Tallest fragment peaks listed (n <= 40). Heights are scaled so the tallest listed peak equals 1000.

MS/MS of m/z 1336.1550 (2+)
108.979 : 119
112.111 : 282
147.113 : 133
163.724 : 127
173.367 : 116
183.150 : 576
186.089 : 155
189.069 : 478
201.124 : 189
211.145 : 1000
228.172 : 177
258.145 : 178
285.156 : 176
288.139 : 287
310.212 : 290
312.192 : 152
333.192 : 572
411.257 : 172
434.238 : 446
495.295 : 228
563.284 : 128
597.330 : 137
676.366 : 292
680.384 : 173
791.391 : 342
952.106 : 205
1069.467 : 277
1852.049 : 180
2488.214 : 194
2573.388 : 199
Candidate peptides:
1. MGVTPLVGQIASSDVFYDDLETWK [90%]
Chemical formula: C121H183N27O39S; Calculated monoisotopic mass: 2670.2887 Da; Mass error: +2.5 ppm; Share of listed intensity explained: 51%; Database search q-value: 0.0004
Annotated peaks: 147.113 y1, 333.192 y2, 434.238 y3, 563.284 y4, 676.366 y5, 791.391 y6, 189.069 b2, 288.139 b3, 680.384 b7-H2O, 258.145 internal-GVT, 285.156 internal-VGQ, 310.212 internal-PLV, 312.192 internal-TPL, 411.257 internal-VTPL, 495.295 internal-PLVGQ

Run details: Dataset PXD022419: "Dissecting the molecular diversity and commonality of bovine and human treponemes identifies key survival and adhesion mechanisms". Recorded for this sample: organism: Treponema pedis; material: cell pellet. Digest: trypsin. Instrument of acquisition: Q Exactive.